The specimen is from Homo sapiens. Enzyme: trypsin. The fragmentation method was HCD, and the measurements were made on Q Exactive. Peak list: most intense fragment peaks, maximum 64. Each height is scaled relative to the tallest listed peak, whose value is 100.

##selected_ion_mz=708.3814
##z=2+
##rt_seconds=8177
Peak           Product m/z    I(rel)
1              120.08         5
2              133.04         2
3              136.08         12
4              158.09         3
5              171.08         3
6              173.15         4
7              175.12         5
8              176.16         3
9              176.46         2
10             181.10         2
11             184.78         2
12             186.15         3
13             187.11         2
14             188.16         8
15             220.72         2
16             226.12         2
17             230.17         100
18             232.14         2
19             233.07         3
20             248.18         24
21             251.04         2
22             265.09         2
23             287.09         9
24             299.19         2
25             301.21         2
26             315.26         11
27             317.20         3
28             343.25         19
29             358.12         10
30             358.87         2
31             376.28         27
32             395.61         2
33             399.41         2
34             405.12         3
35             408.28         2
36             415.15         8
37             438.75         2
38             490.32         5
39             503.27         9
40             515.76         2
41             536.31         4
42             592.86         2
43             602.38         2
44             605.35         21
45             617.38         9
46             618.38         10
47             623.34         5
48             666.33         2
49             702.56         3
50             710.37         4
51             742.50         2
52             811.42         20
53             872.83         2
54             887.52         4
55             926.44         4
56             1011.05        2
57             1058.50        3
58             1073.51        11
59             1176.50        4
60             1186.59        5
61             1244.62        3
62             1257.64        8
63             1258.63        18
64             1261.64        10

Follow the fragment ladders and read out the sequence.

The uncharged mass of the precursor at m/z 708.3814 (2+) is 1414.748 Da.

Beginning at water plus a proton (19.018), read the y ions from the C-terminus:
y1 376.28: +357.26 = K(+229.16)
y2 536.31: +160.03 = C(+57.02)
y3 623.34: +87.03 = S
y4 710.37: +87.03 = S
y5 811.42: +101.05 = T
y6 926.44: +115.02 = D
y7 1073.51: +147.07 = F
Subtract the last y ion from the whole peptide (MH+): 342.25 = L/I with the terminal +229.16

b ions: N-terminus first, starting mass one proton (1.007):
b1 343.25: +342.24 = L/I with the terminal +229.16
b2 490.32: +147.07 = F
b3 605.35: +115.03 = D

The match is the peptide (tmt)-LFDTSSC(cam)K(tmt). Its calculated mass is 1414.753 Da. The ladders do not distinguish L from I.

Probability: 0.99
Labelled peaks:
ion	m/z
immonium F	120.08
immonium C(cam)	133.04
tag ion	230.17
a(1)	315.26
b(1)	343.25
y(1)	376.28
b(2)	490.32
y(2)	536.31
b(3)	605.35
y(3)	623.34
y(4)	710.37
y(5)	811.42
y(6)	926.44
y(7)	1073.51